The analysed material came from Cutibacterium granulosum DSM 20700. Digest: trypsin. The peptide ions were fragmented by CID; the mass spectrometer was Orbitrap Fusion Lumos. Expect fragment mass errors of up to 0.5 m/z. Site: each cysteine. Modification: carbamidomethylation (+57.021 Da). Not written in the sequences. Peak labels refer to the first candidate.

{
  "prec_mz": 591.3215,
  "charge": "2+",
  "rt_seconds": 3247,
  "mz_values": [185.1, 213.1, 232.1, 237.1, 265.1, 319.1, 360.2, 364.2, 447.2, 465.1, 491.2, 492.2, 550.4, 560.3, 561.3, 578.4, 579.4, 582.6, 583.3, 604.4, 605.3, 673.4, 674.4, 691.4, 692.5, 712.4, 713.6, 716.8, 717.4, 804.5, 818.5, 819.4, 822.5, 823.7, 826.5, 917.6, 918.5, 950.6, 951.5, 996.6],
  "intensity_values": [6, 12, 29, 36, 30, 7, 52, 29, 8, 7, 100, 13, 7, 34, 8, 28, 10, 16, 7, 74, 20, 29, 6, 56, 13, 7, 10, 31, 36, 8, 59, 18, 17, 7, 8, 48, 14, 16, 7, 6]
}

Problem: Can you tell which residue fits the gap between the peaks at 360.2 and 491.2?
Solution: Difference 131.0, in line with methionine (M) (residue mass 131.0).

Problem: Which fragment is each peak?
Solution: y2 +GR 232.1 | y3 +Q 360.2 | y4 +M 491.2 | y5 +L 604.4 | y6 +L 717.4 | y7 +T 818.5 | y8 +V 917.6 | b2 +TY 265.1 | b3 +V 364.2 | b4 +T 465.1 | b5 +L 578.4 | b6 +L 691.4 | b7 +M 822.5 | b8 +Q 950.6 | b4-H2O 447.2 | b5-H2O 560.3 | b6-H2O 673.4 | b7-H2O 804.5 | a2 237.1 | a5 550.4 | parent-H2O²⁺ 582.6 | y4 isotope 492.2 | b5-H2O isotope 561.3 | b5 isotope 579.4 | y5 isotope 605.3 | b6-H2O isotope 674.4 | b6 isotope 692.5 | y7 isotope 819.4 | b7 isotope 823.7 | y8 isotope 918.5 | b8 isotope 951.5

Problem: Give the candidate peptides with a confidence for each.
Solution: TYVTLLMQGR (confident)

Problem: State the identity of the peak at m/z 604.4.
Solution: The ion at m/z 604.4 is y5, corresponding to the last 5 residues (LMQGR), charge 1+.

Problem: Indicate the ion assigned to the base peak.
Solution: m/z 491.2 is labelled y4, which refers to the last 4 residues (MQGR), charge 1+.

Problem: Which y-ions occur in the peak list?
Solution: y2, y3, y4, y5, y6, y7 and y8.

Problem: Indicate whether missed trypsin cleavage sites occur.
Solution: No missed sites.